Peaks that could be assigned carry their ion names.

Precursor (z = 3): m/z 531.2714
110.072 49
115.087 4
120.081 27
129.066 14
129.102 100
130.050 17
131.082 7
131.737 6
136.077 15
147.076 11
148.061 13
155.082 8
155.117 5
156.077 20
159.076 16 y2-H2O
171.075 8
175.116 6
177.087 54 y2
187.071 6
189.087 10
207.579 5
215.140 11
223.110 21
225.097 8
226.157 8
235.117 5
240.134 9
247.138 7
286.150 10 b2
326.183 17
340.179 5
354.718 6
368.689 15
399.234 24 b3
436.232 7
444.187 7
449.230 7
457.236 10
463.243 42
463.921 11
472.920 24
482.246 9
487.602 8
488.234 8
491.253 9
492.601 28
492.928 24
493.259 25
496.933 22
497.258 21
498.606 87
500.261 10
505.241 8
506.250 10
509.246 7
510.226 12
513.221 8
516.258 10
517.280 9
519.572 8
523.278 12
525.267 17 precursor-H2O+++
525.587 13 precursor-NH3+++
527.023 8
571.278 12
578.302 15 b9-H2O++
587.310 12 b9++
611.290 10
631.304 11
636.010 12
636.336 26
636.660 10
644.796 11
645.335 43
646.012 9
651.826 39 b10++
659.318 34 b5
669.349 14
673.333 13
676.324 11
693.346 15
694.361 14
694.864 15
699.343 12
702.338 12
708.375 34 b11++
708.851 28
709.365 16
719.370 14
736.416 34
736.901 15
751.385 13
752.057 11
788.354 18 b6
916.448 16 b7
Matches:
1. RELMEEKKEEITG, probability 0.99
Elemental formula: C66H114N18O25S
Calculated mass: 1590.7923 Da
Matched intensity: 19%
Cleavages seen: 8 of 12
Source protein: Talin-1 (TLN1, Q9Y490)
Species: Homo sapiens
Measured neutral mass: 1590.792 Da

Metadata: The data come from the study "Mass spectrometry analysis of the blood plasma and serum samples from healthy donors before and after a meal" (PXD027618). This one is from Homo sapiens. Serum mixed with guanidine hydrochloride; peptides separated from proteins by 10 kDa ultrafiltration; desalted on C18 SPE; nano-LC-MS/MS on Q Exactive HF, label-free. Sample details: material: blood serum; clinical group: healthy; extract: endogenous peptides (below 10 kDa ultrafiltrate, C18 desalted). No protease was used to prepare these peptides. Instrument for these spectra: Q Exactive HF.